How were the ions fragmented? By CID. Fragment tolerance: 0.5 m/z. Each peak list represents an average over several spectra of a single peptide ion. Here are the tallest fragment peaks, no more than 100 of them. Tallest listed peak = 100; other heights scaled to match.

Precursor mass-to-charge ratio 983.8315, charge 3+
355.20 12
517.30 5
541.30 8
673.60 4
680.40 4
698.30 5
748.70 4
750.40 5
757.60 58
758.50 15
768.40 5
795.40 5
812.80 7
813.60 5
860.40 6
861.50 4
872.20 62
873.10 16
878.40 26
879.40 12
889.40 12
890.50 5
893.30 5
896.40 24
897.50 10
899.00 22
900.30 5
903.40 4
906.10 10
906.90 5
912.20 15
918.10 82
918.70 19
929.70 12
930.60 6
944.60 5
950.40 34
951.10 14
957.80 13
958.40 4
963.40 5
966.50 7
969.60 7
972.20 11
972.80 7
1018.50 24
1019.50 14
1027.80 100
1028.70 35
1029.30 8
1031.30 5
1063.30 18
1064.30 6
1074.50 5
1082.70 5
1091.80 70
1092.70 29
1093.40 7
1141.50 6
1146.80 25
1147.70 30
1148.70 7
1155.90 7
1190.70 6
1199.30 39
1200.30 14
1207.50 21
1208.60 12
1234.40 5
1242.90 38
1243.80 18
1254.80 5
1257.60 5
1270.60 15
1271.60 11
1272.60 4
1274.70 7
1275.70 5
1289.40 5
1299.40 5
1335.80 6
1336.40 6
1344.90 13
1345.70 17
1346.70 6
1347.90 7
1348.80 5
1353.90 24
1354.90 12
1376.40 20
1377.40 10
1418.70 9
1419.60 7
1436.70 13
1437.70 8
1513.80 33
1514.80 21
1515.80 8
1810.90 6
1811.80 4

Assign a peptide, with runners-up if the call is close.
TPGPLSSQGAPVDTQPAAQKESSQTIEPK
Estimated confidence: 99%
Lower-ranked matches: n/a

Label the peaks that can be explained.
355.20,y3-H2O
673.60,y12++
698.30,y6-NH3
750.40,b8-H2O
757.60,y14++
768.40,b8
872.20,y16++
878.40,b10-H2O
879.40,b10-H2O isotope
889.40,y8
890.50,y8 isotope
896.40,b10
897.50,b10 isotope
899.00,y26+++
918.10,y27+++
929.70,y17++
950.40,y28+++
966.50,b20++
1018.50,y9
1019.50,y9 isotope
1027.80,y19++
1031.30,b21++
1063.30,y20++
1091.80,y21++
1146.80,y10 or y22-H2O++
1155.90,y22++
1199.30,y23++
1207.50,b13
1208.60,b13 isotope
1242.90,y24++
1257.60,y11-NH3
1274.70,y11
1275.70,y11 isotope
1289.40,b26++
1299.40,y25++
1344.90,b27-H2O++
1345.70,y12
1346.70,y12 isotope
1347.90,y26++
1353.90,b27++
1376.40,y27++
1418.70,b15-H2O
1419.60,b15-H2O isotope
1436.70,b15
1437.70,b15 isotope
1513.80,y14
1514.80,y14 isotope

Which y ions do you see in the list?
y8, y9, y11, y12, y14, y16, y17, y19, y20, y21, y22, y23, y24, y25, y26, y27 and y28.

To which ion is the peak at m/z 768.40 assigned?
For m/z 768.40, the assignment is b8: the first 8 residues (TPGPLSSQ), charge 1+.